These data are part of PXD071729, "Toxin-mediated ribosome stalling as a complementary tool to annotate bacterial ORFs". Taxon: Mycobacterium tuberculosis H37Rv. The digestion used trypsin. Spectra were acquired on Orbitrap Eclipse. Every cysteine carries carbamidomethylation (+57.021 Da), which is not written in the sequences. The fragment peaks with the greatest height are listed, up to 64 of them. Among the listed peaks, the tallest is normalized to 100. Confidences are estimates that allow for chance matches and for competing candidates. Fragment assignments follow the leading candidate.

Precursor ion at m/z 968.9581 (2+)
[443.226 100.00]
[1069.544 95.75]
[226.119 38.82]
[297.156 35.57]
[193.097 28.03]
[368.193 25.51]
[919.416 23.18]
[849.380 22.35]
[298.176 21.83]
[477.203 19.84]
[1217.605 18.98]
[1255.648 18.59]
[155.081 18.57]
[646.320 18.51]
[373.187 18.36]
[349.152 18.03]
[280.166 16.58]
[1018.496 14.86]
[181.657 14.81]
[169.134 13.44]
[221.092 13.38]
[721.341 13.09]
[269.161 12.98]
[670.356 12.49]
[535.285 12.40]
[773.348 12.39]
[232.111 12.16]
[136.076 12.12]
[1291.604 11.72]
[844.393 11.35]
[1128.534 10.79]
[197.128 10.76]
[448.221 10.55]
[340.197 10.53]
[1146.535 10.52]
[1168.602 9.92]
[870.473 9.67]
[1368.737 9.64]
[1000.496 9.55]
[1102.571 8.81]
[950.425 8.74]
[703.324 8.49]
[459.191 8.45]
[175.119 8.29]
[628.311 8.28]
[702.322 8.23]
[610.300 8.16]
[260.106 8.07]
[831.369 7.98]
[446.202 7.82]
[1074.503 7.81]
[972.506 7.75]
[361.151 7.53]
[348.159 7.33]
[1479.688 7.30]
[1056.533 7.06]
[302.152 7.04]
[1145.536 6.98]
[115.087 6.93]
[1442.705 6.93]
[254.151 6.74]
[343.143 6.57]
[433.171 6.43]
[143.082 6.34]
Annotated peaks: 443.226 y6, 919.416 y10, 1291.604 y14, 221.092 b2, 349.152 b3, 446.202 b4, 646.320 b6, 1018.496 b10, 628.311 b6-H2O, 1000.496 b10-H2O, 193.097 a2, 226.119 GAP internal, 280.166 PVT-H2O internal, 297.156 PGAA internal, 298.176 PVT internal, 302.152 PFG internal, 368.193 PGAAA internal, 373.187 PFGA internal, 136.076 imm Y
Sequence: GYQPVTPFGAPYSEPGAAAG
ID confidence: 90%
Mods: none
Error: +0.7 ppm
Bonds covered: 6 of 19
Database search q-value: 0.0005
Protein match: Esterase/beta-lactamase LipL (lipL, P71778)
Residues: 410-429
Protein's organism: Mycobacterium tuberculosis
Order taken from the database: G1-Y2, V5-T6, P7-A10, P11-E14, P15-G20